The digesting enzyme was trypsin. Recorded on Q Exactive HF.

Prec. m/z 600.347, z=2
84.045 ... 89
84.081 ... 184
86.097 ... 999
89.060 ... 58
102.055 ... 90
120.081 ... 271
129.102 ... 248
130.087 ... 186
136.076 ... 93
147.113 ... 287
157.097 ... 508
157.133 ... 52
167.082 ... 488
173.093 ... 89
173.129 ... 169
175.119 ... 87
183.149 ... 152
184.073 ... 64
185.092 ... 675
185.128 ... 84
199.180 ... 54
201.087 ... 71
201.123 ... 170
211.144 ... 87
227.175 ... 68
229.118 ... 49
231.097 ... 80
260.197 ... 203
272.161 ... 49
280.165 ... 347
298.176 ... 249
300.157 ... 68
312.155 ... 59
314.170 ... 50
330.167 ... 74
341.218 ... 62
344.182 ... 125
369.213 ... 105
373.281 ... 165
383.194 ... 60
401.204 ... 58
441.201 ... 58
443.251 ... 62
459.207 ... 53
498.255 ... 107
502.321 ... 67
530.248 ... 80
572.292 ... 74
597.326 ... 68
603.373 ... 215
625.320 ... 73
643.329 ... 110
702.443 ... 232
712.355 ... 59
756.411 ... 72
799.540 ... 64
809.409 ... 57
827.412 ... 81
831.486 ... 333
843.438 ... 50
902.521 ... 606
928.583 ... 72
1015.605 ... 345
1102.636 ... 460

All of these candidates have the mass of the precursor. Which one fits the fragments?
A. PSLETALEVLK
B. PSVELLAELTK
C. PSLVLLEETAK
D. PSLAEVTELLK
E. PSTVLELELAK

Selected: D, PSLAEVTELLK. Matched b and y ions: 7 for A, 4 for B, 6 for C, 16 for D and 4 for E.

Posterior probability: 99%
Peaks accounted for: 84.045 imm E-H2O, 84.081 imm K-NH3, 86.097 imm L/I, 102.055 imm E, 129.102 y1-H2O, 130.087 y1-NH3, 147.113 y1, 157.097 a2, 157.133 internal LA-CO, 167.082 b2-H2O, 173.093 internal AE-CO, 173.129 internal SL-CO, 185.092 b2, 185.128 internal LA, 199.180 internal LL-CO, 201.087 internal AE, 201.123 internal SL, 227.175 internal LL, 229.118 internal EV, 231.097 internal TE, 260.197 y2, 272.161 internal SLA, 280.165 b3-H2O, 298.176 b3, 300.157 internal AEV, 312.155 internal EVT-H2O, 314.170 internal LAE, 330.167 internal EVT, 341.218 a4, 344.182 internal TEL, 369.213 b4, 373.281 y3, 401.204 internal SLAE, 443.251 y8-NH3(2+), 459.207 internal EVTE, 498.255 b5, 502.321 y4, 597.326 b6, 603.373 y5, 702.443 y6, 809.409 b8-H2O, 827.412 b8, 831.486 y7, 902.521 y8, 1015.605 y9, 1102.636 y10